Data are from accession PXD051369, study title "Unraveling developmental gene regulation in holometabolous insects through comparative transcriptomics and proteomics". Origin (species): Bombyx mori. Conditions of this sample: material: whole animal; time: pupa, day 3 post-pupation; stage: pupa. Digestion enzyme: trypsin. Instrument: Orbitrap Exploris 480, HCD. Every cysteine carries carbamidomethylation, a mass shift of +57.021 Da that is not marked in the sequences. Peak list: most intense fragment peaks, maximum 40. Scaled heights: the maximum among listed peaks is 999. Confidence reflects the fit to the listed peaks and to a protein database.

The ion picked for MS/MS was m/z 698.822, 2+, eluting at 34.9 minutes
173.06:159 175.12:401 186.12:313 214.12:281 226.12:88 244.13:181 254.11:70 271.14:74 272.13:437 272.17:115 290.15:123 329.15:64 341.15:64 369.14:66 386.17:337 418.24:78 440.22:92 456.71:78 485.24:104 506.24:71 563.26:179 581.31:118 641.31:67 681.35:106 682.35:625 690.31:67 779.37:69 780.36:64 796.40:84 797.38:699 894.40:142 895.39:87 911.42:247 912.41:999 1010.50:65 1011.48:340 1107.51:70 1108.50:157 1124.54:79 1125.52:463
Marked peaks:
| m/z | ion |
|---|---|
| 173.06 | b2 |
| 175.12 | y1 |
| 186.12 | VN-CO internal |
| 214.12 | VN internal |
| 244.13 | a3 |
| 254.11 | b3-H2O |
| 271.14 | GVN internal |
| 272.13 | b3 |
| 290.15 | y2 |
| 329.15 | NVD internal |
| 369.14 | b4-NH3 |
| 386.17 | b4 |
| 418.24 | y3 |
| 456.71 | y7^2+ |
| 485.24 | b5 |
| 506.24 | y8^2+ |
| 563.26 | y9^2+ |
| 581.31 | y4 |
| 641.31 | y11^2+ |
| 682.35 | y5 |
| 690.31 | p-NH3^2+ |
| 779.37 | y6-H2O |
| 780.36 | y6-NH3 |
| 797.38 | y6 |
| 894.40 | y7-H2O |
| 912.41 | y7 |
| 1011.48 | y8 |
| 1108.50 | y9-NH3 |
| 1125.52 | y9 |
Match: DGVNVDN(+0.98)TYKDR, 0.99
PTMs: deamidation on N7
Molecular formula: C57H89N17O24
Calculated monoisotopic mass: 1395.6266 Da
Backbone bonds with an ion: 11 of 11
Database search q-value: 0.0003
Order not shown by the fragments: none